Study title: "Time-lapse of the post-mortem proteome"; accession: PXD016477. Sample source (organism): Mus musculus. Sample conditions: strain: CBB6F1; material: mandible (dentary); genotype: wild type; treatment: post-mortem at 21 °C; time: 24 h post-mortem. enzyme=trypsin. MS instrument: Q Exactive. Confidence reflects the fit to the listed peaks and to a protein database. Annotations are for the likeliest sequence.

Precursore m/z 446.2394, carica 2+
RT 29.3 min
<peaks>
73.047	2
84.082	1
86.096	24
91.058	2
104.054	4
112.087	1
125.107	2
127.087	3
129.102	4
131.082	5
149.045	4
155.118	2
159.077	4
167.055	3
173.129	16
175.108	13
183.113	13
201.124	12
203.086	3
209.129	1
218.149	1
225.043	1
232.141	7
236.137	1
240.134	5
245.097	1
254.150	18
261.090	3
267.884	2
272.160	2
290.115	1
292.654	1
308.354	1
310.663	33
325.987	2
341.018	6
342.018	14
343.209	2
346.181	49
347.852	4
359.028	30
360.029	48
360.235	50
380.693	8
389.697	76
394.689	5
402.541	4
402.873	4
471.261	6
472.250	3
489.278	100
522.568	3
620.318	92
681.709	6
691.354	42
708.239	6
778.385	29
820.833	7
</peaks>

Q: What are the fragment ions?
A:
| m/z | ion |
|---|---|
| 232.141 | y2 +GR |
| 360.235 | y3 +K |
| 489.278 | y4 +E |
| 620.318 | y5 +M |
| 310.663 | y5 2+ |
| 691.354 | y6 +A |
| 346.181 | y6 2+ |
| 778.385 | y7 +S |
| 389.697 | y7 2+ |
| 201.124 | b2 +LS |
| 272.160 | b3 +A |
| 343.209 | y3-NH3 |
| 472.250 | y4-NH3 |
| 236.137 | y4-H2O 2+ |
| 380.693 | y7-H2O 2+ |
| 183.113 | b2-H2O |
| 254.150 | b3-H2O |
| 173.129 | a2 |
| 131.082 | internal SA-CO |
| 159.077 | internal SA |
| 203.086 | internal AM |
| 261.090 | internal ME |
| 290.115 | internal SAM |
| 84.082 | imm(K-NH3) |
| 86.096 | imm(L/I) |
| 104.054 | imm(M) |
| 112.087 | imm(R-NH3) |

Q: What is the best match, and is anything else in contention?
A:
- LSAMEKGR	99%

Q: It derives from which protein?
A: Myelin protein P0 (Mpz, P27573), residues 194 to 201.

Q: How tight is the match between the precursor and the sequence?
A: A theoretical m/z of 446.2395 puts the error at -0.2 ppm.